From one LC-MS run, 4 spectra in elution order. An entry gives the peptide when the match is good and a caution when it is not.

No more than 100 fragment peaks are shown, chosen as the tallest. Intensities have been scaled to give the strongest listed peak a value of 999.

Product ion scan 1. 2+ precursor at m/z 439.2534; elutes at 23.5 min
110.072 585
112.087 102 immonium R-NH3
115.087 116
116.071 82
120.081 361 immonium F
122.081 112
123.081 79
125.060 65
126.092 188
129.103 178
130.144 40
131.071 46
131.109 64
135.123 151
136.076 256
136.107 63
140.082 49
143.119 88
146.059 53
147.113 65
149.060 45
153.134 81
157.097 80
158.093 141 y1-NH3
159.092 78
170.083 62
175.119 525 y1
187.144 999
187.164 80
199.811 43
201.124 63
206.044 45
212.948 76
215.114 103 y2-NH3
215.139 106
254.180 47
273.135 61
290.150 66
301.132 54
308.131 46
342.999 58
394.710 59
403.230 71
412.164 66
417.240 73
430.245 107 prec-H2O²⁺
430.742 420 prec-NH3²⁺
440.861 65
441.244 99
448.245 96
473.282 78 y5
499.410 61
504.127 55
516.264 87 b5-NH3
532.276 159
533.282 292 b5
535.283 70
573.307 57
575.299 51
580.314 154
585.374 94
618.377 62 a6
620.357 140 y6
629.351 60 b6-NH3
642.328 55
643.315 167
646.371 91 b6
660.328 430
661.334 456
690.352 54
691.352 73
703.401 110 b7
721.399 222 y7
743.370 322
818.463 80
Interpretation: RTFGAIGR
Assignment confidence: 0.95
Chemical formula: C38H64N14O10 | Bond coverage: 6 of 7

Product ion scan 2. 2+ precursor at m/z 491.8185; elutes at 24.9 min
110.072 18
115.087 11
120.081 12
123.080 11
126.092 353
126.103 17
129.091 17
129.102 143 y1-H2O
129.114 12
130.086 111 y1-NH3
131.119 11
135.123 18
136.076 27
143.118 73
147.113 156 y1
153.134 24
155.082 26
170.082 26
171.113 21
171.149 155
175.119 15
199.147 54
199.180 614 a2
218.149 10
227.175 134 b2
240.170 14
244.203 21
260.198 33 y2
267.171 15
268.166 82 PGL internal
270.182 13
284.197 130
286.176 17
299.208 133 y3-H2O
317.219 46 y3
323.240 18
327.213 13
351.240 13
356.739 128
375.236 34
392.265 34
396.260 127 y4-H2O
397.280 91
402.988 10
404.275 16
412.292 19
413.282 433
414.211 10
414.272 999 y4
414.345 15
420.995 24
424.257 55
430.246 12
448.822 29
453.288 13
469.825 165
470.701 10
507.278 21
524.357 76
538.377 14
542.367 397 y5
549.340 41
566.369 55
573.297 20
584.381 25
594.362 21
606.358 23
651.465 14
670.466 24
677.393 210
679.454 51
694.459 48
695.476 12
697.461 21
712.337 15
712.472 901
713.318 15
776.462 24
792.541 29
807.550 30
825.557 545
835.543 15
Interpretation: ILK[Malonyl]KPGLK
Assignment confidence: 0.90
Chemical formula: C46H83N11O12 | Bond coverage: 6 of 7

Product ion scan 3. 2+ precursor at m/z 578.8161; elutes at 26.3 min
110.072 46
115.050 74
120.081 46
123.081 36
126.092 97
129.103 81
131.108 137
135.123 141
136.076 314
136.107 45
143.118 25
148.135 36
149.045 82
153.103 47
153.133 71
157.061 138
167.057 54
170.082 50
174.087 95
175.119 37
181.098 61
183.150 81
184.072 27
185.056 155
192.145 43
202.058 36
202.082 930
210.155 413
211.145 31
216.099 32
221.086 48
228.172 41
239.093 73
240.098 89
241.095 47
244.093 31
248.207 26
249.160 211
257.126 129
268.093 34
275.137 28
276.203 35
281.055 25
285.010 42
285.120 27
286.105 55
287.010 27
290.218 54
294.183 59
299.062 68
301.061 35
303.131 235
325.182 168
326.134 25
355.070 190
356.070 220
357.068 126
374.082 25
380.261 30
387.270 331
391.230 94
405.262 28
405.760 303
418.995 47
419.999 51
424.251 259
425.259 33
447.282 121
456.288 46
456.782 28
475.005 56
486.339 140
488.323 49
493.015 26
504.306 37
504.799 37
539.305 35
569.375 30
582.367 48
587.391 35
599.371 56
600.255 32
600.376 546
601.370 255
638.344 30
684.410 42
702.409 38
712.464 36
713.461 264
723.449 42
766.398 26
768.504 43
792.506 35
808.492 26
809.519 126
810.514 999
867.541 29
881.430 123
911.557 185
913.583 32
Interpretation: no reliable match

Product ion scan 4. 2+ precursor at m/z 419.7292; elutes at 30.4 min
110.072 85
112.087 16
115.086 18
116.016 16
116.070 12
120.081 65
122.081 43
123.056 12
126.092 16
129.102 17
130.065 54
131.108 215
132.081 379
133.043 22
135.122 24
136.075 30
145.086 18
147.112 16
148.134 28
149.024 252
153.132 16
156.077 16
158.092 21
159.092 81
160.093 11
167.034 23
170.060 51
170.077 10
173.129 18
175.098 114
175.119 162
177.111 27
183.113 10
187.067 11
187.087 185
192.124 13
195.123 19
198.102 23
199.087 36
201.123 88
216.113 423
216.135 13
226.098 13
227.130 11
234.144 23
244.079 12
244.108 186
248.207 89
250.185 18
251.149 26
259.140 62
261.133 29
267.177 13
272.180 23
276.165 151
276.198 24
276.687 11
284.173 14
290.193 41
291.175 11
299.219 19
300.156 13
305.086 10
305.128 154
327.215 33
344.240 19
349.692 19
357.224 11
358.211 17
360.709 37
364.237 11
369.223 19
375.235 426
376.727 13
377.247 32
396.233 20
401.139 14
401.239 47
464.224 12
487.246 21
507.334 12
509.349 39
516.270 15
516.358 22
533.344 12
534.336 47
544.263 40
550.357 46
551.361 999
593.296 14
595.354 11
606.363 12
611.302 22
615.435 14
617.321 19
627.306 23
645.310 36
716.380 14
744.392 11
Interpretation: not identified

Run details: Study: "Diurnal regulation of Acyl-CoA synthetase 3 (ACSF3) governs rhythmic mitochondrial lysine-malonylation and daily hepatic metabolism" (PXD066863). The sample was prepared from Mus musculus. The sample: material: liver; genotype: Acsf3 knockdown (sh-Acsf3); time: 21 hour; extract: anti-malonyl-lysine antibody enrichment; spike-in: heavy SILAC liver reference mix. Cleavage enzyme: trypsin. Mass spectrometer Orbitrap Exploris 480, fragmentation HCD.